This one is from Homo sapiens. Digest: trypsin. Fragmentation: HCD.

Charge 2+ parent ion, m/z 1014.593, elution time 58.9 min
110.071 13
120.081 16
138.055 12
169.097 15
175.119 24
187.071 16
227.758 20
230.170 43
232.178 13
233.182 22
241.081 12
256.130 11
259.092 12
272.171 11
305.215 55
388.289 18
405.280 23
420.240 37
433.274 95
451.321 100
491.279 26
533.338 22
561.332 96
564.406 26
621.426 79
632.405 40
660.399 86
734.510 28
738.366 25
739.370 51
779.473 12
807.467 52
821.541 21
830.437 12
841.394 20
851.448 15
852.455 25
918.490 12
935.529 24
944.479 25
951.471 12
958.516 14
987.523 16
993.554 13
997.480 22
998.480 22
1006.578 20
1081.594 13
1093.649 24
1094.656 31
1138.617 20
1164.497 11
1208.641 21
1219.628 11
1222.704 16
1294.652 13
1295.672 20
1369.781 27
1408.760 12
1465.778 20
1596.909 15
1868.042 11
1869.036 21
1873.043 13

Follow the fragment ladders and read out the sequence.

Taking the precursor at m/z 1014.593 with its charge of 2+, we get a neutral mass of 2027.171 Da.

y series, read from the C-terminus, beginning at water plus a proton (19.018):
y1 451.321: +432.303 = K(+304.21)
y2 564.406: +113.085 = L/I
y3 621.426: +57.020 = G
y4 734.510: +113.084 = L/I
y5 821.541: +87.031 = S
y 1093.649: +272.108 = a gap of unknown composition
Subtract the last y ion from the whole peptide (MH+): 934.53 = a gap of unknown composition

Reading from the N-terminal end, the b series starts at a proton (1.007):
b1 433.274: +432.267 = Q with the terminal +304.21
b2 561.332: +128.058 = Q
b3 660.399: +99.067 = V
b4 807.467: +147.068 = F
b5 935.529: +128.062 = Q

That gives [+304.2071]-QQVFQ[272.108 Da]SLGLK[+304.2071]; these steps do not settle the rest. L = Leu or Ile.

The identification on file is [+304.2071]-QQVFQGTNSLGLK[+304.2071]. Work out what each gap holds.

GTN accounts for the 272.108 gap (calc. 272.112).
Peptide mass: 2027.166 Da (calculated).

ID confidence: almost certain
Ion assignments: imm F (120.08); whole tag (305.22); a1 (405.28); b1 (433.27); y1 (451.32); a2 (533.34); b2 (561.33); y2 (564.41); y3 (621.43); a3 (632.41); b3 (660.40); y4 (734.51); a4 (779.47); b4 (807.47); y5 (821.54); b5 (935.53); y8 (1093.65); y8 isotope (1094.66)